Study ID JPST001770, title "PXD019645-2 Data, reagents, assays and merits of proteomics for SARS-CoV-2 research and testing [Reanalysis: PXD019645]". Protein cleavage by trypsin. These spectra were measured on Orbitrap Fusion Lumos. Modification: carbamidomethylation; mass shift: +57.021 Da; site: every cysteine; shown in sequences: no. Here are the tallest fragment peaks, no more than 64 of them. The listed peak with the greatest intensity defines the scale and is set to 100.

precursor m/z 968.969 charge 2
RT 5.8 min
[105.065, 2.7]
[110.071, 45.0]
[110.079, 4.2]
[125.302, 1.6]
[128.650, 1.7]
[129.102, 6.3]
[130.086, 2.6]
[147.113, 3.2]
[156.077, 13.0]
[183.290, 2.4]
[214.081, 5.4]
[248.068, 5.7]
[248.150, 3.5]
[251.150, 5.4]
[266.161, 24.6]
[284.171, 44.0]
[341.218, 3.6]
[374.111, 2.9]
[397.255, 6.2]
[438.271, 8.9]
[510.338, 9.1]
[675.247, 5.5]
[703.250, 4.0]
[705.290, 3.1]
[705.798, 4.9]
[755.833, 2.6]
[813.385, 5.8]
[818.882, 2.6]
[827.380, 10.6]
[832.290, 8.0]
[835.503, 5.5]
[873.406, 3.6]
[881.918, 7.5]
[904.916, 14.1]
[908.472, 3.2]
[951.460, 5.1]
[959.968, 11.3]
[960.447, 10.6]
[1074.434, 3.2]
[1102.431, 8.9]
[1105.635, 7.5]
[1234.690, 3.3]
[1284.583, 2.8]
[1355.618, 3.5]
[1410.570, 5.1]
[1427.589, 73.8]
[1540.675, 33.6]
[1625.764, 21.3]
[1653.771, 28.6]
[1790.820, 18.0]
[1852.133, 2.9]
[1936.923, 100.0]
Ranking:
#1 SCGSSSHENRPLDLLHK	secure, 99%
Molecular formula: C79H129N27O28S
Intensity explained: 84%
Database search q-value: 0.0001
What each peak is:
imm. H	110.071
y(1)-H2O	129.102
y(1)-NH3	130.086
y(1)	147.113
b(2)	248.068
int. LH	251.150
y(2)-H2O	266.161
y(2)	284.171
b(4)-H2O	374.111
y(3)	397.255
y(4)	510.338
a(7)	675.247
b(7)	703.250
b(13)-H2O++	705.290
b(13)-H2O++ M+1	705.798
b(15)-NH3++	818.882
b(15)++	827.380
b(8)	832.290
y(7)	835.503
precursor-H2O++	959.968
precursor-NH3++	960.447
a(10)	1074.434
b(10)	1102.431
y(9)	1105.635
y(10)	1234.690
b(13)-NH3	1410.570
b(13)	1427.589
b(14)	1540.675
a(15)	1625.764
b(15)	1653.771
b(16)	1790.820
precursor	1936.923